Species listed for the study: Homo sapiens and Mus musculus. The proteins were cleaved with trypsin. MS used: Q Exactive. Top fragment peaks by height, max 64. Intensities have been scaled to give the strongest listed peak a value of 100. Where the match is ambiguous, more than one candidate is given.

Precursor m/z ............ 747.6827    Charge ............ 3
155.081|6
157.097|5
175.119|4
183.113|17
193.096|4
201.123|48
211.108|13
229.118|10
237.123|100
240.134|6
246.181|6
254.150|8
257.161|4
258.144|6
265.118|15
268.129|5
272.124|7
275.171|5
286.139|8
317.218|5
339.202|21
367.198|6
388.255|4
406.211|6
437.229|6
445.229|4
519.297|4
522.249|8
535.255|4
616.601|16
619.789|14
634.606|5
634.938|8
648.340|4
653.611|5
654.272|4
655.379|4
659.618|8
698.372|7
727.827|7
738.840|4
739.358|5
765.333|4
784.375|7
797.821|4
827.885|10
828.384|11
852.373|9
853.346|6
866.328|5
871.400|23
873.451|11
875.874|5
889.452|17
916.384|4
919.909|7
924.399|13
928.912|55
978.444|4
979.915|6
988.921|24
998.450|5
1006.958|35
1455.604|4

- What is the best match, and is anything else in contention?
  EVGVDSSLTDTRETSEEMQK
Est. probability: 90%

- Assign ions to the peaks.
  - 275.171: y(2)
- 406.211: y(3)
- 535.255: y(4)
- 268.129: y(4) 2+
- 852.373: y(7)
- 619.789: y(10) 2+
- 727.827: y(12) 2+
- 784.375: y(13) 2+
- 827.885: y(14) 2+
- 871.400: y(15) 2+
- 928.912: y(16) 2+
- 978.444: y(17) 2+
- 1006.958: y(18) 2+
- 229.118: b(2)
- 286.139: b(3)
- 257.161: y(2)-H2O
- 919.909: y(16)-H2O 2+
- 998.450: y(18)-NH3 2+
- 211.108: b(2)-H2O
- 367.198: b(4)-H2O
- 201.123: a(2)
- 258.144: a(3)
- 157.097: internal VG
- 272.124: internal GVD
- 828.384: y(14) 2+ isotope

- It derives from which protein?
  Serine/threonine-protein kinase Nek1 (NEK1, Q96PY6, Homo sapiens), residues 682 to 701.

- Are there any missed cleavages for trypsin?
  1 in total, after R12.

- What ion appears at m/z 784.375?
  Ion y(13) 2+ is the peak at m/z 784.375: the last 13 residues (LTDTRETSEEMQK), charge 2+.